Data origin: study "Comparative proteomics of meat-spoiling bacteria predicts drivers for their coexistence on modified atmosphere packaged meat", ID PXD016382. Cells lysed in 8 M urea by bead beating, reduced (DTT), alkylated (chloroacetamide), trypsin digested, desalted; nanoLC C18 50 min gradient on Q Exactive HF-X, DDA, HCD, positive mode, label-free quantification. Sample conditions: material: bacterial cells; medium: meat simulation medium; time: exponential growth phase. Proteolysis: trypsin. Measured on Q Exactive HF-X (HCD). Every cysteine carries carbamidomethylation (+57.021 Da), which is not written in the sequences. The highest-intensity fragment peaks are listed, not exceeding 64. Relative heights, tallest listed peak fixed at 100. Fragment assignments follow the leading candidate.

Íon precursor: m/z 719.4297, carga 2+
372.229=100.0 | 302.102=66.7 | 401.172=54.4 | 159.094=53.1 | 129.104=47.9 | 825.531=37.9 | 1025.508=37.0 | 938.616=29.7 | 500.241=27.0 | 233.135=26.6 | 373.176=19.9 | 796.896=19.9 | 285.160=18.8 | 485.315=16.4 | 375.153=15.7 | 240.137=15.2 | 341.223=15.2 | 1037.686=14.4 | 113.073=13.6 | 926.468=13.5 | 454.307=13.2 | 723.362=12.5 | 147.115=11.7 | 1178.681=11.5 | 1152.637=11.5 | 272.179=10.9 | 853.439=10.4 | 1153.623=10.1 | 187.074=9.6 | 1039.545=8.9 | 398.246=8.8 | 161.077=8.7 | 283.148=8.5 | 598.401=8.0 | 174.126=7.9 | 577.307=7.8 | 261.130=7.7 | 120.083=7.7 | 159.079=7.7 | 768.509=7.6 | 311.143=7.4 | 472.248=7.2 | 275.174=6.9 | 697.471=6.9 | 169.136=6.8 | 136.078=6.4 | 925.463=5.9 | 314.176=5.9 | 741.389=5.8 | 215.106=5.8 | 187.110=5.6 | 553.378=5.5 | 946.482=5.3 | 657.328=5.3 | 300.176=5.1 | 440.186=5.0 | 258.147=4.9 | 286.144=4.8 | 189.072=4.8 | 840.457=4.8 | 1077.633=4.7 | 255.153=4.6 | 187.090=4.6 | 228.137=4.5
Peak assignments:
147.115 → y1 +K
275.174 → y3 +GA
372.229 → y4 +P
485.315 → y5 +I
598.401 → y6 +L
697.471 → y7 +V
768.509 → y8 +A
825.531 → y9 +G
938.616 → y10 +I
1037.686 → y11 +V
187.074 → b2 +DA
302.102 → b3 +D
401.172 → b4 +V
500.241 → b5 +V
741.389 → b8 +IGA
840.457 → b9 +V
129.104 → y1-H2O
258.147 → y3-NH3
159.079 → a2
373.176 → a4
472.248 → a5
187.110 → internal-DV-CO
215.106 → internal-DV
228.137 → internal-GAV
286.144 → internal-ADV
314.176 → internal-DVV
341.223 → internal-VIGA
Peptide candidates:
#1 DADVVIGAVLIPGAK [0.99]
Modified residues: none
Molecular formula: C65H112N16O20
Calculated mass: 1436.8239 Da
Mass error: +14.6 ppm
Share of listed intensity explained: 55%
Backbone bonds with an ion: 12 of 14
Protein match: Alanine dehydrogenase (ald, A0AAW8RA40)
Protein positions: 230-244
Stretches of unproven order: D1-A2, G13-A14